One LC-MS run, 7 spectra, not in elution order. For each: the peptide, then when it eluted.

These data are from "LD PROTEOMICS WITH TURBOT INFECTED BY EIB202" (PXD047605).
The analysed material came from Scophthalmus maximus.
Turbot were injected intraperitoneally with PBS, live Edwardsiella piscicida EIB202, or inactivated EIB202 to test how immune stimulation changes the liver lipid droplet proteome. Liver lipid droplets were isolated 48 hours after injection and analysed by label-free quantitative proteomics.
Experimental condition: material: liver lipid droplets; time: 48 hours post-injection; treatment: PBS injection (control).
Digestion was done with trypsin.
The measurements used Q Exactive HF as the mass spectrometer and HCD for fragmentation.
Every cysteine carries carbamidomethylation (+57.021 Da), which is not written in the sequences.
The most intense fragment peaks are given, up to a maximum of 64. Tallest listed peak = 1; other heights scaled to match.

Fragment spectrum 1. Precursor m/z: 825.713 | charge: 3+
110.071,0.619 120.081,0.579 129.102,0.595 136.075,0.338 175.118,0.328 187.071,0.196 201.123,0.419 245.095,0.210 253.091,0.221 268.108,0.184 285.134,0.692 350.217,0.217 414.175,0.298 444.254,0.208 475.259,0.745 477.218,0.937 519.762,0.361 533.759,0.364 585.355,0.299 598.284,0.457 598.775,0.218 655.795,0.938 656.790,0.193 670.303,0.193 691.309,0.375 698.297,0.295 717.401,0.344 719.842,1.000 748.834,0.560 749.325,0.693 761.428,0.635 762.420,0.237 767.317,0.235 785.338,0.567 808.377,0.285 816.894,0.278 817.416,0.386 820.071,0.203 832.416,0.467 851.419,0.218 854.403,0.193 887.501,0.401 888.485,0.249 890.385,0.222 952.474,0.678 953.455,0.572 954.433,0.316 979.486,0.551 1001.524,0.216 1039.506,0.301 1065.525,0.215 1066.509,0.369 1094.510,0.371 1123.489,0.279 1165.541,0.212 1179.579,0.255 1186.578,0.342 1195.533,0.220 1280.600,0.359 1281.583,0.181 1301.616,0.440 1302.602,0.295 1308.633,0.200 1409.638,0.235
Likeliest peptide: FHEFHSPALEDADFDNKPM[Oxidation]VL
ID confidence: probable, 95%
What each peak is: 475.259 (y4), 717.401 (y6 +NK), 832.416 (y7 +D), 979.486 (y8 +F), 1094.510 (y9 +D), 1165.541 (y10 +A), 1280.600 (y11 +D), 1409.638 (y12 +E), 285.134 (b2 +FH), 414.175 (b3 +E), 698.297 (b5 +FH), 785.338 (b6 +S), 477.218 (b8²⁺ +PA), 1066.509 (b9 +L), 533.759 (b9²⁺), 1195.533 (b10 +E), 598.284 (b10²⁺), 655.795 (b11²⁺ +D), 691.309 (b12²⁺ +A), 748.834 (b13²⁺ +D), 767.317 (b6-H2O), 187.071 (internal-DA), 245.095 (internal-PM[Oxidation]), 110.071 (imm(H)), 120.081 (imm(F))
Eluted at 44.7 min

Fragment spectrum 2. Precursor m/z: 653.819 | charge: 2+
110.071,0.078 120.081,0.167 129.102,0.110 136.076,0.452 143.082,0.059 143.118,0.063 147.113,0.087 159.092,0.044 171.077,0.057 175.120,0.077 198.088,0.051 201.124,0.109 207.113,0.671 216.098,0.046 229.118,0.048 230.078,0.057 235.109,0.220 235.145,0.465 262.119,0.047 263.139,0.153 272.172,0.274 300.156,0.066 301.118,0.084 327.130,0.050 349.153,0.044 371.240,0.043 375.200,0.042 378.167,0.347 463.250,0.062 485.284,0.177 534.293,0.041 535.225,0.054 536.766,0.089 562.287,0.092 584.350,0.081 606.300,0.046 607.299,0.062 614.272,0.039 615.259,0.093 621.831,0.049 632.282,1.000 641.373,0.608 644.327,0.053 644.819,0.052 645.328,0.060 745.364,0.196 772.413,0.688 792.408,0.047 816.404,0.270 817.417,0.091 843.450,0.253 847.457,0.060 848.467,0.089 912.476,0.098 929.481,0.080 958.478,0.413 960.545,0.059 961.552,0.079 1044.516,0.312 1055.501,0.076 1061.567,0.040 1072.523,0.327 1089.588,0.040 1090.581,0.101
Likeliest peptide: SFNN[Deamidated]AMGVNVPR
ID confidence: probable, 90%
What each peak is: 175.120 (y1 +R), 272.172 (y2 +P), 371.240 (y3 +V), 485.284 (y4 +N), 584.350 (y5 +V), 641.373 (y6 +G), 772.413 (y7 +M), 843.450 (y8 +A), 958.478 (y9 +N[Deamidated]), 1072.523 (y10 +N), 536.766 (y10²⁺), 235.109 (b2 +SF), 349.153 (b3 +N), 1055.501 (y10-NH3), 207.113 (a2), 230.078 (internal-NN[Deamidated]), 262.119 (internal-FN), 120.081 (imm(F))
Eluted at 31.5 min

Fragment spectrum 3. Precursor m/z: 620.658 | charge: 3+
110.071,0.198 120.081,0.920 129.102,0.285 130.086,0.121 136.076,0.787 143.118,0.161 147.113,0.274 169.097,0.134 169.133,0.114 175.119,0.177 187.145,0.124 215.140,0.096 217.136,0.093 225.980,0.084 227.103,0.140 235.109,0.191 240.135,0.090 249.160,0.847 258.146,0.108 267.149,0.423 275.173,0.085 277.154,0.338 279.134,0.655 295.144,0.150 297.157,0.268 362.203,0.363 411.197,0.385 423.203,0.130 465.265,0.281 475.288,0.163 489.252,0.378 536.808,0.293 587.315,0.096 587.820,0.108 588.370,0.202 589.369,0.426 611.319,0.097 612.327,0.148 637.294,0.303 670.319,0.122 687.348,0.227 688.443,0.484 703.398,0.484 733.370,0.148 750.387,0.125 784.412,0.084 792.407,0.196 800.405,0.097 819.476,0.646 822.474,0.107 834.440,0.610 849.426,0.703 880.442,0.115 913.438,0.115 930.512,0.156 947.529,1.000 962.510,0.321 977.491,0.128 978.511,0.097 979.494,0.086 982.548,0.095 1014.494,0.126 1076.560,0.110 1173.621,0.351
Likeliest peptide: IYPAQNPELMDLLSQK
ID confidence: confident, 99%
What each peak is: 147.113 (y1 +K), 275.173 (y2 +Q), 362.203 (y3 +S), 475.288 (y4 +L), 588.370 (y5 +L), 703.398 (y6 +D), 834.440 (y7 +M), 947.529 (y8 +L), 1076.560 (y9 +E), 1173.621 (y10 +P), 587.315 (y10²⁺), 792.407 (y14²⁺), 277.154 (b2 +IY), 687.348 (b6), 913.438 (b8 +PE), 129.102 (y1-H2O), 130.086 (y1-NH3), 258.146 (y2-NH3), 465.265 (y8-H2O²⁺), 670.319 (b6-NH3), 249.160 (a2), 169.097 (internal-PA), 227.103 (internal-PE), 297.157 (internal-PAQ), 411.197 (internal-PAQN), 637.294 (internal-PAQNPE), 136.076 (imm(Y)), 587.820 (y10²⁺ M+1)
Eluted at 63.0 min

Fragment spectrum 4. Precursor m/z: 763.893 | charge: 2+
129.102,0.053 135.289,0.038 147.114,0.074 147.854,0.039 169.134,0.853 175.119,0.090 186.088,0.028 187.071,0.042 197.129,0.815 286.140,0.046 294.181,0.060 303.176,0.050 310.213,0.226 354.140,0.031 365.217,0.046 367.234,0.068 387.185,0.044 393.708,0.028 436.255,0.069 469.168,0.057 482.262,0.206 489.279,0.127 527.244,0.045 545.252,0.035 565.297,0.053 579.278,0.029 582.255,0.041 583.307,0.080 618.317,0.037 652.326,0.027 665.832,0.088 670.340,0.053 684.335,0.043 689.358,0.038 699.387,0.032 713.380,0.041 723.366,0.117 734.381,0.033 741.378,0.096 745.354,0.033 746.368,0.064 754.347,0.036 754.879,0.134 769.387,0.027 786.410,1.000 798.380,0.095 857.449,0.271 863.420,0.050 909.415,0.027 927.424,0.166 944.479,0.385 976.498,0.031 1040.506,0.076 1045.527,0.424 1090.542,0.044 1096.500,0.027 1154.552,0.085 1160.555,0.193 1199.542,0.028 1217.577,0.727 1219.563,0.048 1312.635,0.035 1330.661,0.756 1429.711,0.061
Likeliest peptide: PVLGDTSAPAESVQR
ID confidence: confident, 99%
What each peak is: 175.119 (y1 +R), 303.176 (y2 +Q), 489.279 (y4 +SV), 618.317 (y5 +E), 689.358 (y6 +A), 786.410 (y7 +P), 393.708 (y7²⁺), 857.449 (y8 +A), 944.479 (y9 +S), 1045.527 (y10 +T), 1160.555 (y11 +D), 1217.577 (y12 +G), 1330.661 (y13 +L), 665.832 (y13²⁺), 197.129 (b2 +PV), 310.213 (b3 +L), 367.234 (b4 +G), 482.262 (b5 +D), 583.307 (b6 +T), 670.340 (b7 +S), 741.378 (b8 +A), 769.387 (y7-NH3), 565.297 (b6-H2O), 652.326 (b7-H2O), 723.366 (b8-H2O), 169.134 (a2), 713.380 (a8), 286.140 (internal-LGD), 387.185 (internal-LGDT)
Eluted at 20.0 min

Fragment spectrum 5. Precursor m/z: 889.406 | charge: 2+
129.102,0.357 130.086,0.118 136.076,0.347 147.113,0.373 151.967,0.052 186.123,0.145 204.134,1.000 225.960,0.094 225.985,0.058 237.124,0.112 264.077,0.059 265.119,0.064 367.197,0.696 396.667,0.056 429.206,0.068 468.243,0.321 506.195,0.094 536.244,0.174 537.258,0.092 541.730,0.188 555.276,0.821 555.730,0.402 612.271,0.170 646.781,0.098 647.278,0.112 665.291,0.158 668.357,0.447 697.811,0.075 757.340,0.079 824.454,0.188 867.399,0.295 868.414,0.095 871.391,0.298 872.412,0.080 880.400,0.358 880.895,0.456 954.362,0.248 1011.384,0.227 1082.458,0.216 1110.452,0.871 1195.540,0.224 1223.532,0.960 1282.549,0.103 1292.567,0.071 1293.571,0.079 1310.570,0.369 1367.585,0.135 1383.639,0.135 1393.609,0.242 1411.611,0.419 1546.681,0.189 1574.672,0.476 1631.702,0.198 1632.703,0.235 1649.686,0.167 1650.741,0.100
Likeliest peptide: TYRDQ[Deamidated]CEGVISTYGK
ID confidence: confident, 99%
What each peak is: 147.113 (y1 +K), 204.134 (y2 +G), 367.197 (y3 +Y), 468.243 (y4 +T), 555.276 (y5 +S), 668.357 (y6 +I), 824.454 (y8 +GV), 757.340 (y13²⁺), 265.119 (b2 +TY), 536.244 (b4 +RD), 665.291 (b5 +Q[Deamidated]), 954.362 (b7 +CE), 1011.384 (b8 +G), 506.195 (b8²⁺), 1110.452 (b9 +V), 555.730 (b9²⁺), 1223.532 (b10 +I), 612.271 (b10²⁺), 1310.570 (b11 +S), 1411.611 (b12 +T), 1574.672 (b13 +Y), 1631.702 (b14 +G), 129.102 (y1-H2O), 130.086 (y1-NH3), 186.123 (y2-H2O), 647.278 (b5-H2O), 1292.567 (b11-H2O), 646.781 (b11-H2O²⁺), 1393.609 (b12-H2O), 237.124 (a2), 1082.458 (a9), 1195.540 (a10), 1546.681 (a13), 880.400 (p-H2O²⁺), 880.895 (p-NH3²⁺), 136.076 (imm(Y)), 1293.571 (b11-H2O M+1), 1632.703 (b14 M+1)
Eluted at 15.8 min

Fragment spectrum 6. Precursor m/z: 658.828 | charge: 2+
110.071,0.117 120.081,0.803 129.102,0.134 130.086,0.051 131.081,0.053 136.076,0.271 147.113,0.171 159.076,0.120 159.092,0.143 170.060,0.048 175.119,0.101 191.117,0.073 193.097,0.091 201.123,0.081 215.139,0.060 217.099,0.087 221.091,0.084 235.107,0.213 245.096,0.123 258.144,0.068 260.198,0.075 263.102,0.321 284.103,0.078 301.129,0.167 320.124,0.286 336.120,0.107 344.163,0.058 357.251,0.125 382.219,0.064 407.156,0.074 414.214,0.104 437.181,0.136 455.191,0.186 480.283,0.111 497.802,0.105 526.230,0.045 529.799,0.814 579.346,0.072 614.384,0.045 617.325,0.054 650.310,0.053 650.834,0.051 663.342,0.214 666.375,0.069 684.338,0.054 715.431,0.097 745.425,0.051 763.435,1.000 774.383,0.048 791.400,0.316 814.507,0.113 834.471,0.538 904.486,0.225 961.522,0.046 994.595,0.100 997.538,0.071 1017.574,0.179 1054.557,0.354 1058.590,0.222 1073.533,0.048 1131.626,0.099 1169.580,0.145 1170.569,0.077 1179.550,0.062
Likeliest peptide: FN[Deamidated]GYAPSVGYLK
ID confidence: confident, 99%
What each peak is: 147.113 (y1 +K), 260.198 (y2 +L), 480.283 (y4 +GY), 579.346 (y5 +V), 666.375 (y6 +S), 763.435 (y7 +P), 382.219 (y7²⁺), 834.471 (y8 +A), 997.538 (y9 +Y), 1054.557 (y10 +G), 1169.580 (y11 +N[Deamidated]), 263.102 (b2 +FN[Deamidated]), 320.124 (b3 +G), 129.102 (y1-H2O), 130.086 (y1-NH3), 745.425 (y7-H2O), 245.096 (b2-H2O), 235.107 (a2), 650.310 (p-NH3²⁺), 193.097 (internal-GY-CO), 221.091 (internal-GY), 336.120 (internal-N[Deamidated]GY), 407.156 (internal-N[Deamidated]GYA), 617.325 (internal-PSVGYL), 120.081 (imm(F)), 136.076 (imm(Y))
Eluted at 39.7 min

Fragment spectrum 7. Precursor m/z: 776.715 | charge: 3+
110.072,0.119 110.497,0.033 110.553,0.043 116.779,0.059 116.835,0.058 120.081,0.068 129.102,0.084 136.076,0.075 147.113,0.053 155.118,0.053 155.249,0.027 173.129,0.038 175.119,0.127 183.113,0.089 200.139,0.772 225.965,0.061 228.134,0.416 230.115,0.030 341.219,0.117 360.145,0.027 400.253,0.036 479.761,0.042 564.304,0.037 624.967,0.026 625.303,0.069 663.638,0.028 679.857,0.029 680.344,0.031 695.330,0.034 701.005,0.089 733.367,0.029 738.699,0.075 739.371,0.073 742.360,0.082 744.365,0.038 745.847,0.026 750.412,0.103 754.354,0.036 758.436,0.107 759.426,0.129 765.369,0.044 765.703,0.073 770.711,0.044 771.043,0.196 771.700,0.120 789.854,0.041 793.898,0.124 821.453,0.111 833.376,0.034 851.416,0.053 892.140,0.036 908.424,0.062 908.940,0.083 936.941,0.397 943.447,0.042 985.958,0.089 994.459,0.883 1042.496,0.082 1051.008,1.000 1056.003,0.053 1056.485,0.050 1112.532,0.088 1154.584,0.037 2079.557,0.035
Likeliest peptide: NLLN[Deamidated]GNDVERDEHASVFLER
ID confidence: confident, 99%
What each peak is: 175.119 (y1 +R), 564.304 (y4 +FLE), 750.412 (y6 +SV), 821.453 (y7 +A), 479.761 (y8²⁺ +H), 679.857 (y11²⁺ +RDE), 744.365 (y12²⁺ +E), 793.898 (y13²⁺ +V), 851.416 (y14²⁺ +D), 908.424 (y15²⁺ +N), 936.941 (y16²⁺ +G), 994.459 (y17²⁺ +N[Deamidated]), 1051.008 (y18²⁺ +L), 701.005 (y18³⁺), 738.699 (y19³⁺ +L), 228.134 (b2 +NL), 341.219 (b3 +L), 754.354 (b13²⁺), 789.854 (b14²⁺ +A), 833.376 (b15²⁺ +S), 985.958 (y17-NH3²⁺), 1042.496 (y18-NH3²⁺), 200.139 (a2), 770.711 (p-H2O³⁺), 771.043 (p-NH3³⁺), 110.072 (imm(H)), 120.081 (imm(F))
Eluted at 41.0 min